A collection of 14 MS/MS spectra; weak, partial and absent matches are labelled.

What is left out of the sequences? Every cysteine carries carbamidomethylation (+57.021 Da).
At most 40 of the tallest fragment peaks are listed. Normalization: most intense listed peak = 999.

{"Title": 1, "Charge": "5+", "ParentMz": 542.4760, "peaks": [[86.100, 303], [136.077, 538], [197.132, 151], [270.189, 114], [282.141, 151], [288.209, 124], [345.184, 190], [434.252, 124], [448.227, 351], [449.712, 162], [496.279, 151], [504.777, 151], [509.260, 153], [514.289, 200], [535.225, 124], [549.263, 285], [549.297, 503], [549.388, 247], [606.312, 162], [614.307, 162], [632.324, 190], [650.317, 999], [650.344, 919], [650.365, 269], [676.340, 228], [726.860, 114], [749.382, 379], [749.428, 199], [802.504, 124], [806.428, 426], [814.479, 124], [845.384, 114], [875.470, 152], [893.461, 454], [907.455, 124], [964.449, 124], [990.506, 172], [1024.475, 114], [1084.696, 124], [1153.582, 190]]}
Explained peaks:
y3 +CLR	448.23
y5 +TT	650.32
y6 +V	749.38
y7 +G	806.43
y8 +S	893.46
y9 +M	1024.48
b5	514.29
y2-H2O	270.19
y5-H2O	632.32
b2-H2O	197.13
b5-H2O	496.28
immonium Y	136.08
Matches: {"LTTPTYGDLNHLVSATMSGVTTCLR": "high, 90%"}
Mass error: +4.7 ppm
Intensity explained: 41%
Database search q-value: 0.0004

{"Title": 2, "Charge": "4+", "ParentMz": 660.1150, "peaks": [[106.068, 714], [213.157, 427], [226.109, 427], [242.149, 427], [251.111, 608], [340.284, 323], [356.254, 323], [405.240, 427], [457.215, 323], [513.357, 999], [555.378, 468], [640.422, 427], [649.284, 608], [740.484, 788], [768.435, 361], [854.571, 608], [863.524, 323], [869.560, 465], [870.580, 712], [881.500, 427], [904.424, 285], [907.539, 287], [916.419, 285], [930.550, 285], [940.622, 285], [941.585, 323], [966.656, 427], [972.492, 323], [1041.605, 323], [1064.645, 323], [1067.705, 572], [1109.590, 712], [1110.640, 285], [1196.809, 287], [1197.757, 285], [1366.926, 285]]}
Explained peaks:
y4	513.36
y6 +NI	740.48
y8 +LL	966.66
y9 +T	1067.71
b5	649.28
Matches: {"DYELQLASYTSGLETLLNIPIKR": "low, 60%"}

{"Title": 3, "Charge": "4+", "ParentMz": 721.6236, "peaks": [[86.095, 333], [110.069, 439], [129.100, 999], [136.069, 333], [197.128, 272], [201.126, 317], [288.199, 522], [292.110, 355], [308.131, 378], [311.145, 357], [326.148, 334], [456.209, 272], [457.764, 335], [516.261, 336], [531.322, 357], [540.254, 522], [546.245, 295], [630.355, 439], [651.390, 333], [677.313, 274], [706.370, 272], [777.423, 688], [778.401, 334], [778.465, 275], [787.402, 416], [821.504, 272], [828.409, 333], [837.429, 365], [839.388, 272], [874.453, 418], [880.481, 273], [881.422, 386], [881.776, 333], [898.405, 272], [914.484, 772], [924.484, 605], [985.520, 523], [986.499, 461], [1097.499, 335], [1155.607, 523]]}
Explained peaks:
y2 +IR	288.20
y5 +VNE	630.36
y6 +F	777.42
y7 +H	914.48
y8 +A	985.52
y10 +GL	1155.61
immonium L/I	86.10
immonium H	110.07
Matches: {"LKEDLLSHTTAELNYGLAHFVNEIR": "high, 90%"}
Mass error: -9.5 ppm
Intensity explained: 27%
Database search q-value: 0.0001

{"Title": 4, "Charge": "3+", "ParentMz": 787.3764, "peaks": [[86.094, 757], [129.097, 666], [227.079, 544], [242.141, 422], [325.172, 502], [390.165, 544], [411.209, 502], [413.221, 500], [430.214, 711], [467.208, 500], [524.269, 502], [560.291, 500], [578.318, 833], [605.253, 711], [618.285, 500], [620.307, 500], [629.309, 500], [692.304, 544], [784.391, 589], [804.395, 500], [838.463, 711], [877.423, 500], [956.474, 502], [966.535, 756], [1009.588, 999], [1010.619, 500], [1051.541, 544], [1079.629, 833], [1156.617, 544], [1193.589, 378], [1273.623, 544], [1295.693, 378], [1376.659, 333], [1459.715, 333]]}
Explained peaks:
y6	578.32
y8 +FI	838.46
y9 +Q	966.54
y10 +L	1079.63
b4	430.21
immonium L/I	86.09
Matches: {"VAMQDATAQM[Oxidation]AM[Oxidation]LQFISSGLSK": "very low, 30%", "VAM[Oxidation]QDATAQMAM[Oxidation]LQFISSGLSK": "very low, 15%", "VAM[Oxidation]QDATAQM[Oxidation]AMLQFISSGLSK": "very low, 15%"}
Localization is not certain.

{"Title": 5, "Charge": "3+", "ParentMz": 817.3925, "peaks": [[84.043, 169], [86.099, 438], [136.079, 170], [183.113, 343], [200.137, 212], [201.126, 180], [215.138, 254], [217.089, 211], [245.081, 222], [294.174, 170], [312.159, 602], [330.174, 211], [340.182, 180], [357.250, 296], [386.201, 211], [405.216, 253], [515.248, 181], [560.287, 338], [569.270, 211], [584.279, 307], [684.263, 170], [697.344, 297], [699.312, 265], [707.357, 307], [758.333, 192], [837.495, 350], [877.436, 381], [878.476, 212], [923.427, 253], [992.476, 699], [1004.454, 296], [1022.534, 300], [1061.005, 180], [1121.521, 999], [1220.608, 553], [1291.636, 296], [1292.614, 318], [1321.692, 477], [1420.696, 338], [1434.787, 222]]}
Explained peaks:
y4	560.29
y5 +F	707.36
y8 +DGL	992.48
y9 +E	1121.52
y10 +V	1220.61
y11 +A	1291.64
y12 +E	1420.70
y18++	1004.45
y19++ +L	1061.01
b2 +IS	201.13
b3 +E	330.17
y3-H2O	405.22
y16-H2O++	923.43
b2-H2O	183.11
b3-H2O	312.16
b7-H2O	697.34
immonium L/I	86.10
Matches: {"ISELGSQLSDEAVEDGLFHEFK": "high, 90%"}
Mass error: -3.8 ppm
Intensity explained: 54%
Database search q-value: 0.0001

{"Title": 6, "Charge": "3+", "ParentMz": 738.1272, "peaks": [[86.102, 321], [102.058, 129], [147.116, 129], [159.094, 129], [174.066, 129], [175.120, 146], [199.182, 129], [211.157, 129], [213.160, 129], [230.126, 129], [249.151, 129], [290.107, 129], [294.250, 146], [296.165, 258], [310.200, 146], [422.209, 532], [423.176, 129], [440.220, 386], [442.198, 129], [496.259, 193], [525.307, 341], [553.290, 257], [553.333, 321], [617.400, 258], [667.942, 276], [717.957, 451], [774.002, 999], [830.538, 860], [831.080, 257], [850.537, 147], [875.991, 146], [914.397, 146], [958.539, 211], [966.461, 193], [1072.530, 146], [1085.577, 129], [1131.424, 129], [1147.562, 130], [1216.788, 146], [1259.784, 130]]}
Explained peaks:
y1 +R	175.12
y11++	617.40
y14++ +LVT	774.00
y15++ +L	830.54
b3 +[Gln->pyro-Glu]-QLA	296.17
b5 +SG	440.22
b6 +L	553.29
y7-NH3	850.54
y11-NH3	1216.79
b5-H2O	422.21
a6	525.31
Matches: {"[Gln->pyro-Glu]-QLASGLLLVTGPLVLNRVPLR": "high, 90%"}
Mass error: +5.9 ppm
Intensity explained: 46%
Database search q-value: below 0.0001

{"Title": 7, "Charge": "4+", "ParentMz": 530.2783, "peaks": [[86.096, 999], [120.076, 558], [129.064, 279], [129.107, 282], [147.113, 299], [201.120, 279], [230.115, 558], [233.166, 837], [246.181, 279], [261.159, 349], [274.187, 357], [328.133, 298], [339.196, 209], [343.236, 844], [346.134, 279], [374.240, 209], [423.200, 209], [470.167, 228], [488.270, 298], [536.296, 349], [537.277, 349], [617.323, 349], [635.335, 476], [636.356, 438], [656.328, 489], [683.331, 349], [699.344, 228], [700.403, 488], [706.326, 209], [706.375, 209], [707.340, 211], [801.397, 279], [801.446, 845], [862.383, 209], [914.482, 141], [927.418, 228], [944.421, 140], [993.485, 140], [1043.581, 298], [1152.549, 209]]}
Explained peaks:
y1 +K	147.11
y2 +V	246.18
y3 +P	343.24
y7	801.45
y9 +EI	1043.58
b2 +LF	261.16
b3 +L	374.24
b5 +NE	617.32
a2	233.17
immonium L/I	86.10
Matches: {"LFLNETQTQEITEDIPVK": "high, 90%"}
Mass error: -2.4 ppm
Intensity explained: 37%
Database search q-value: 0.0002

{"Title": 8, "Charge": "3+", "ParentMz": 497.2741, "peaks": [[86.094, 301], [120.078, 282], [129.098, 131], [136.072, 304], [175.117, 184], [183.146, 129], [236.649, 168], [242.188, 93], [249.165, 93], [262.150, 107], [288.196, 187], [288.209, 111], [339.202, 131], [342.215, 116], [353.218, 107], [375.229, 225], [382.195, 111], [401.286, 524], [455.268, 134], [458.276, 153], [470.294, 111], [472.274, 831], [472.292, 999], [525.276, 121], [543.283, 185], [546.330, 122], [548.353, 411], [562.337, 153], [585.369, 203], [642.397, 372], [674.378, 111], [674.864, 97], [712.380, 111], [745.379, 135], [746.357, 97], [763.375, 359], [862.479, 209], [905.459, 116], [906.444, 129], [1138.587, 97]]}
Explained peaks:
y1 +R	175.12
y2 +S	262.15
y3 +I	375.23
y4 +P	472.29
y4++	236.65
y5 +L	585.37
y6 +G	642.40
y8 +GY	862.48
y13++	674.38
b4	353.22
b10	905.46
y4-NH3	455.27
y10-NH3++	525.28
int(PLAG)	339.20
immonium L/I	86.09
immonium F	120.08
Matches: {"AAPLAGFGYGLPISR": "very high, 99%"}
Mass error: -5.6 ppm
Intensity explained: 44%
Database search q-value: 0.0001

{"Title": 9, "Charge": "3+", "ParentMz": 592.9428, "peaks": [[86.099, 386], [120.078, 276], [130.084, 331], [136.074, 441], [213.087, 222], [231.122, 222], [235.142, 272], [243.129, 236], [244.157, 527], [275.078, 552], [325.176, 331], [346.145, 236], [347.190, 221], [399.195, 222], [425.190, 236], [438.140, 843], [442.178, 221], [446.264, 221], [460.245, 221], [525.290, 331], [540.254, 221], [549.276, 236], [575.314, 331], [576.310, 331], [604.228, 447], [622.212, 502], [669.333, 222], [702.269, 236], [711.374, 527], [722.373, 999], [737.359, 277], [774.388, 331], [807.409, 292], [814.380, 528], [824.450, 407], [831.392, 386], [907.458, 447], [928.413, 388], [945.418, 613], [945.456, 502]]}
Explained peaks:
y6	831.39
y7 +N	945.46
b2 +NC	275.08
b3 +Y	438.14
y6-NH3	814.38
b5-H2O	604.23
b8-H2O	928.41
immonium L/I	86.10
immonium F	120.08
immonium Y	136.07
Matches: {"NCYPSPLNYYNFPK": "high, 85%"}
Mass error: +5.0 ppm
Intensity explained: 32%
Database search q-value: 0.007

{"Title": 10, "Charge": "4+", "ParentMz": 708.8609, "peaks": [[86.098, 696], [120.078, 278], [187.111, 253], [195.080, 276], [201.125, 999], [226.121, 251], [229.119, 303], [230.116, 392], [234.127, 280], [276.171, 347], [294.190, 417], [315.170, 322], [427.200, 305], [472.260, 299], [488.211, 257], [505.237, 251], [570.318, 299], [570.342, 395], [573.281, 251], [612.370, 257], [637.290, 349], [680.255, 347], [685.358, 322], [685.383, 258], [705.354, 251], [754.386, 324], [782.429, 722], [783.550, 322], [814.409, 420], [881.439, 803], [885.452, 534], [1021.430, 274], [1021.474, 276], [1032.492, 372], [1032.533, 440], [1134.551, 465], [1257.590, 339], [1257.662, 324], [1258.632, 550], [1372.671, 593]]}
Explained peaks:
y4	570.32
y5 +D	685.36
y6 +E	814.41
y7 +A	885.45
y8 +F	1032.49
y14++	881.44
y19+++	754.39
b2 +DL	229.12
y2-H2O	276.17
a2	201.13
int(NTV)	315.17
immonium L/I	86.10
immonium F	120.08
Matches: {"DLTQNTVVSINFKDPQFAEDYIFK": "high, 90%"}
Mass error: +4.5 ppm
Intensity explained: 39%
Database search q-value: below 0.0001

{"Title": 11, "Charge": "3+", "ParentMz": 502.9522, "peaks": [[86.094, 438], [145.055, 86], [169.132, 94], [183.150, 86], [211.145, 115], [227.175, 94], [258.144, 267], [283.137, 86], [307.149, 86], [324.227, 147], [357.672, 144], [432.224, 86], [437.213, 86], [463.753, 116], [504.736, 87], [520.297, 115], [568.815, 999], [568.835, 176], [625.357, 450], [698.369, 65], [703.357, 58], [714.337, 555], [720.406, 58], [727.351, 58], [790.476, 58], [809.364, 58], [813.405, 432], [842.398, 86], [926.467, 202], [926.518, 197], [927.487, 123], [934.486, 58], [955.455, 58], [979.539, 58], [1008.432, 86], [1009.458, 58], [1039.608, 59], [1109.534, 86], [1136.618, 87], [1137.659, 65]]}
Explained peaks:
y5	714.34
y5++	357.67
y6 +V	813.41
y7++ +L	463.75
y8++ +I	520.30
y9 +P	1136.62
y9++	568.82
y10++ +L	625.36
b3 +SGI	258.14
int(LP-CO)	183.15
int(LP)	211.15
int(IL)	227.18
int(ILP)	324.23
immonium L/I	86.09
Matches: {"SGILPILVHCLER": "very high, 99%"}
Mass error: -2.7 ppm
Intensity explained: 64%
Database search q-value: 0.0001

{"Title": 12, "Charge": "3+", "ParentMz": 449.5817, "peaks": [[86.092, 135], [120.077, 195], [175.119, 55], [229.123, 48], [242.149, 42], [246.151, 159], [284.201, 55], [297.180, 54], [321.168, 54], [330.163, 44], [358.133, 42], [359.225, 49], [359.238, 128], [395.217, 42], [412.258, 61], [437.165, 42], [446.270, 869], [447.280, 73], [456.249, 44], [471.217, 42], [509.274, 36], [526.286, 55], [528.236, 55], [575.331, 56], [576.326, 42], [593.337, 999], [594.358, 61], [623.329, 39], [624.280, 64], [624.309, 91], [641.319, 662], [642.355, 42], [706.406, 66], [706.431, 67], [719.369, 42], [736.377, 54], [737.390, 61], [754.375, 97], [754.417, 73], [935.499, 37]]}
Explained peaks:
y1 +R	175.12
y3 +LA	359.24
y4 +S	446.27
y5 +F	593.34
y6 +L	706.43
y8 +ND	935.50
b3 +LGL	284.20
b4 +Q	412.26
b6 +ND	641.32
b7 +L	754.42
y5-H2O	575.33
b5-NH3	509.27
b6-NH3	624.31
b7-NH3	737.39
int(LQ)	242.15
Matches: {"LGLQNDLFSLAR": "very high, 99%"}
Mass error: -9.0 ppm
Intensity explained: 67%
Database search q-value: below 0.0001

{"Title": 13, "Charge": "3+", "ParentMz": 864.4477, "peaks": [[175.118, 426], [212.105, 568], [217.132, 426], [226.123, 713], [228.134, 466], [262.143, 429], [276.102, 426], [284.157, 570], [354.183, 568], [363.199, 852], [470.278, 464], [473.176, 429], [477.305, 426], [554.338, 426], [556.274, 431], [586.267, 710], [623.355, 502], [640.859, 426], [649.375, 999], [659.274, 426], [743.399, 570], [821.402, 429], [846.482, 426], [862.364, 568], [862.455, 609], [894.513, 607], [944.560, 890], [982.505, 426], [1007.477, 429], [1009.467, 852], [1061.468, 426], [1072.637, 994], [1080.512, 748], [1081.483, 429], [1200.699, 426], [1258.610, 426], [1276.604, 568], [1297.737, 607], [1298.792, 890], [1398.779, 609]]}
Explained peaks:
y1 +R	175.12
y3 +TS	363.20
y8	944.56
y9 +Q	1072.64
y10 +Q	1200.70
y11 +P	1297.74
y11++	649.38
y12 +T	1398.78
b7	862.36
b8 +F	1009.47
y11-NH3++	640.86
b11-H2O	1276.60
Matches: {"FEEAHFTFALTPQQVQQILTSR": "high, 90%"}
Mass error: +1.3 ppm
Intensity explained: 36%
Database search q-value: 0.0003

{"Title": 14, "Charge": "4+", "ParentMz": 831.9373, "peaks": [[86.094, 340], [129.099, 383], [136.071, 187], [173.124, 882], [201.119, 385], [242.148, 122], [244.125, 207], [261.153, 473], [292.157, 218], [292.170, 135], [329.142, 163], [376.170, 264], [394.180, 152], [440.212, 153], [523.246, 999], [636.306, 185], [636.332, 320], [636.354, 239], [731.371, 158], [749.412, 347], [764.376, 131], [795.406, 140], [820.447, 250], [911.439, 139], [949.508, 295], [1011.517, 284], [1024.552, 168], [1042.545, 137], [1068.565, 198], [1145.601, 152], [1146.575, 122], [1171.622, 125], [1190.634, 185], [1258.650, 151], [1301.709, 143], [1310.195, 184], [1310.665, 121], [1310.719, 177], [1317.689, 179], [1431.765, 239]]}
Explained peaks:
y2 +NK	261.15
y4 +FD	523.25
y5 +I	636.33
y6 +L	749.41
y7 +A	820.45
y8 +E	949.51
y10 +IQ	1190.63
y12 +QL	1431.77
y22++	1310.20
b2 +SI	201.12
b10	1145.60
b11 +L	1258.65
b17++	1011.52
y2-NH3	244.13
a2	173.12
int(QL)	242.15
int(QEA)	329.14
int(QQH)	394.18
int(PNLD)	440.21
immonium L/I	86.09
Matches: {"SIVDYKPNLDLLEQQHQLIQEALIFDNK": "high, 90%"}
Mass error: -6.0 ppm
Intensity explained: 64%
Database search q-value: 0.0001

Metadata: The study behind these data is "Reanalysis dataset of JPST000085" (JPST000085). Organism of origin: Homo sapiens. Deep single-shot proteome profiling of a human induced pluripotent stem cell line using a two-meter monolithic silica C18 capillary column without prefractionation. There are no experimental groups; runs appear to be repeated analyses of three samples. Cleavage enzyme: trypsin. The data come from TripleTOF 5600.